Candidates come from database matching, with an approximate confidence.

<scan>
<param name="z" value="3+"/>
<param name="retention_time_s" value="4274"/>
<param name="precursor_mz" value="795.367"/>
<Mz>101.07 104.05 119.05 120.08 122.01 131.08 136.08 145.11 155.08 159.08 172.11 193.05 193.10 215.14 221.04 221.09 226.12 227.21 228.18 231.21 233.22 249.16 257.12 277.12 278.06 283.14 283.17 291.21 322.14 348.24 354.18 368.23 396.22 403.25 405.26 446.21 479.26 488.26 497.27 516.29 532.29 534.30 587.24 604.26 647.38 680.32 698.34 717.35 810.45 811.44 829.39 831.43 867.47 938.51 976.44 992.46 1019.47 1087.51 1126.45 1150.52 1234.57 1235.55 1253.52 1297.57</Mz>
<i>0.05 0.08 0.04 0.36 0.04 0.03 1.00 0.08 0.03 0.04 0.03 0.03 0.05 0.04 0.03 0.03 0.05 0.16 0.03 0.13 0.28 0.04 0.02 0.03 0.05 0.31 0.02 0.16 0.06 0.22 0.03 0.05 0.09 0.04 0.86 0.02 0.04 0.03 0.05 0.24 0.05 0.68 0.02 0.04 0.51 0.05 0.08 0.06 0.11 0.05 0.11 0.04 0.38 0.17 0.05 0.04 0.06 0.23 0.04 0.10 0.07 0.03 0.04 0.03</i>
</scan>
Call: SAYPGQITSNMFC[Methylthio]AGYLEGGK[iTRAQ4plex]
Chance of being right: 99%
Could also be: n/a
Elemental formula: C101[13C]3H158N25[15N]O32S3; Matched intensity: 79%; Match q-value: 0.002; Taxon: Bos taurus
Fragment ions: 136.08 -> immonium Y; 405.26 -> y3; 534.30 -> y4; 647.38 -> y5; 867.47 -> y7; 120.08 -> immonium F; 283.14 -> int. PGQ; 516.29 -> y4-H2O; 1087.51 -> y9; 348.24 -> y2; 938.51 -> y8; 291.21 -> y1; 810.45 -> y6; 1150.52 -> b11; 396.22 -> int. PGQI; 104.05 -> immonium M; 145.11 -> intact tag; 1234.57 -> y10; 717.35 -> b7; 1019.47 -> b10; 322.14 -> b3; 193.10 -> int. GY-CO; 101.07 -> immonium Q; 497.27 -> int. PGQIT; 278.06 -> int. C[Methylthio]AG; 604.26 -> b6; 159.08 -> b2; 215.14 -> int. IT; 193.05 -> int. C[Methylthio]A-CO; 221.09 -> int. GY; 155.08 -> int. PG; 131.08 -> a2; 221.04 -> int. C[Methylthio]A; 587.24 -> b6-NH3; 446.21 -> int. YPGQ

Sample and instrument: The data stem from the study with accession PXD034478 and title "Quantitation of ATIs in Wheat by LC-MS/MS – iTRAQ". Species in the dataset: Triticum aestivum and Triticum turgidum subsp. durum. The sample: material: wholemeal flour (grain); extract: total extractable protein (50% 1-propanol, Tris-HCl, DTT), tryptic peptides; itraq mix: control cultivar (114, 116) and ATI-silenced line (115, 117). Cleaved with trypsin. The instrument was Q Exactive HF.